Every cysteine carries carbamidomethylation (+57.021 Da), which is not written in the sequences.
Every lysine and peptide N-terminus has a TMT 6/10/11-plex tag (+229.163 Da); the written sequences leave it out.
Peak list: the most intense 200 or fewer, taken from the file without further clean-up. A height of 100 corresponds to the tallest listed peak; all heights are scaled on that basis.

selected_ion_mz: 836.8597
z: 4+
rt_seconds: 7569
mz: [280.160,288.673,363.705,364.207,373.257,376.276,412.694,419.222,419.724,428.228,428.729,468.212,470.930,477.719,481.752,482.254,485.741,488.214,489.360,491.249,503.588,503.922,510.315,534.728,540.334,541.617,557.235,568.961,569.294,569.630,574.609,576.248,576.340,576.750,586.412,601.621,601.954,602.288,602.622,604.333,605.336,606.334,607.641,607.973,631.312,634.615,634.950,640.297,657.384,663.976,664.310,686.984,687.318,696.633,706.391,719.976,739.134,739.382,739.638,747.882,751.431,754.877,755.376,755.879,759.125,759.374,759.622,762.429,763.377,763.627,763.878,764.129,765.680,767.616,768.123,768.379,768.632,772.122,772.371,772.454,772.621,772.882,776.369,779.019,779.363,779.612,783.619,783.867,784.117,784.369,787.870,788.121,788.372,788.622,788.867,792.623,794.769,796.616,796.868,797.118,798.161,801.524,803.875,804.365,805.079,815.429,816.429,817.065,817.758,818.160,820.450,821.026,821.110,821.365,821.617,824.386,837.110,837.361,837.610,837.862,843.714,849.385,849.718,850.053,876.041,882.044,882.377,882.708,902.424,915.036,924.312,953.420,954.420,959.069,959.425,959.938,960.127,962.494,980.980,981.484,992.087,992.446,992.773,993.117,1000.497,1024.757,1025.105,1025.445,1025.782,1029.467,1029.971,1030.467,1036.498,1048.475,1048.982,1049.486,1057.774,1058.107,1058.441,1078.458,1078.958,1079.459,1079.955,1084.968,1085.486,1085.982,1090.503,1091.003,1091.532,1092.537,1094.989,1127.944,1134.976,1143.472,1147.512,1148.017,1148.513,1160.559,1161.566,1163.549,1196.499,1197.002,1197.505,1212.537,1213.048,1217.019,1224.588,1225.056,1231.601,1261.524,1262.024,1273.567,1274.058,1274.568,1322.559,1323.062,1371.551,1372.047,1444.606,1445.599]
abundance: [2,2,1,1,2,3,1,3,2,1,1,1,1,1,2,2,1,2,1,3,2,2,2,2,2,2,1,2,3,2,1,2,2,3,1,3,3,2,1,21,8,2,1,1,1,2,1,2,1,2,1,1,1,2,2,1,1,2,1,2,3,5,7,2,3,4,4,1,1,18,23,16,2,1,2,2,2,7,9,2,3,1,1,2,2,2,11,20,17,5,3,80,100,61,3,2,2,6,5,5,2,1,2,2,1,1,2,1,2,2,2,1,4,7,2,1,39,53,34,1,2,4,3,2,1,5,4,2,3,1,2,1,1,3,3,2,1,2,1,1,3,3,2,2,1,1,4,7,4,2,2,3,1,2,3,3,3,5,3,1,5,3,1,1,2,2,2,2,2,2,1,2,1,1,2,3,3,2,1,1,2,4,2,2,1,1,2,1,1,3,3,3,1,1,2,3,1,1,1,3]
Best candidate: M[+15.9949]NIPNFES[+79.9663]ADT[+79.9663]LKT[+79.9663]DES[+79.9663]FHVVR [fairly confident]
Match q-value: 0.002
Protein match: Protein phosphatase PPM12, putative (PF3D7_0704800, Q8IC22)
Species: Plasmodium falciparum
Precursor neutral mass: 3343.410 Da
Assigned peaks:
m/z 363.705: y6-H3PO4++
m/z 364.207: y6-H3PO4++ iso1
m/z 373.257: y3
m/z 412.694: y6++
m/z 428.228: y7-H3PO4++
m/z 428.729: y7-H3PO4++ iso1
m/z 468.212: y7-H2O++
m/z 485.741: y8-H3PO4++
m/z 491.249: b2
m/z 510.315: y4
m/z 534.728: y8++
m/z 540.334: b3-CH4SO
m/z 576.248: y9-H3PO4++
m/z 576.340: a3
m/z 576.750: y9-H3PO4++ iso1
m/z 604.333: b3
m/z 605.336: b3 iso1
m/z 606.334: b3 iso2
m/z 657.384: y5
m/z 751.431: b5-CH4SO
m/z 754.877: y10-H3PO4++
m/z 755.376: y10-H3PO4++ iso1
m/z 755.879: y10-H3PO4++ iso2
m/z 803.875: y10++
m/z 815.429: b5
m/z 824.386: y6
m/z 953.420: y7
m/z 954.420: y7 iso1
m/z 959.425: y13-H3PO4++
m/z 962.494: b6
m/z 1048.475: b13++
m/z 1048.982: b13++ iso1
m/z 1049.486: b13++ iso2
m/z 1078.458: y15-H3PO4++
m/z 1091.532: b7
m/z 1092.537: b7 iso1
m/z 1147.512: b15-H3PO4++
m/z 1148.017: b15-H3PO4++ iso1
m/z 1148.513: b15-H3PO4++ iso2
m/z 1160.559: b8-H3PO4
m/z 1161.566: b8-H3PO4 iso1
m/z 1196.499: b15++
m/z 1197.002: b15++ iso1
m/z 1197.505: b15++ iso2
m/z 1231.601: b9-H3PO4
m/z 1444.606: b10

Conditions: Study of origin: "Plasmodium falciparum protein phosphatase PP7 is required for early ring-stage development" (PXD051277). Sample: Plasmodium falciparum 3D7. Conditions of this sample: strain: 3D7 DiCre PP7-HA:loxP; material: schizonts (saponin-lysed parasite pellet); medium: RPMI 1640 with Albumax II in human erythrocytes; extract: SMOAC phosphopeptide enrichment, basic reversed-phase fractionation; tmt channels: vehicle (DMSO) vs rapamycin-induced PP7 disruption, 5 each; fraction: fraction 4. Enzyme used for proteolysis: trypsin. Data were collected with CID fragmentation on Orbitrap Eclipse.